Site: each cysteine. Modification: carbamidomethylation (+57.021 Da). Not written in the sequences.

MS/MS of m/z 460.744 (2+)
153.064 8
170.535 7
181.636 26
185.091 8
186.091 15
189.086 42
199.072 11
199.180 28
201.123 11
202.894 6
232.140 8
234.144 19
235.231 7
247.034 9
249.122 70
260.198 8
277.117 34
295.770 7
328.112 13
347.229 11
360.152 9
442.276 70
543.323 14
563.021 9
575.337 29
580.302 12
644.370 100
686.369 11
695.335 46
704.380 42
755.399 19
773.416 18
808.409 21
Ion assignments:
232.140 → y2
442.276 → y4
543.323 → y5
644.370 → y6
773.416 → y7
277.117 → b2
755.399 → y7-H2O
360.152 → b3-H2O
249.122 → a2
Leading candidate: FETTPIGR - very high
Modified residues: none
Monoisotopic mass: 919.4763 Da
Backbone bonds with an ion: 5 of 7
Protein: Metal resistance protein YCF1 (YCF1, P39109)
Location: 1041-1048
Species: Saccharomyces cerevisiae
Specificity: one end was not made by the enzyme
Residues the ladder does not order: P5-I6, G7-R8

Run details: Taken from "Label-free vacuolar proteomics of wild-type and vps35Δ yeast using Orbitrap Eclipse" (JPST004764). The biological source of the sample is Saccharomyces cerevisiae. Sample details: strain: BY4741; material: isolated vacuoles; genotype: wild type; time: stationary phase. The digesting enzyme was trypsin. Acquisition details: instrument Orbitrap Eclipse, fragmentation HCD.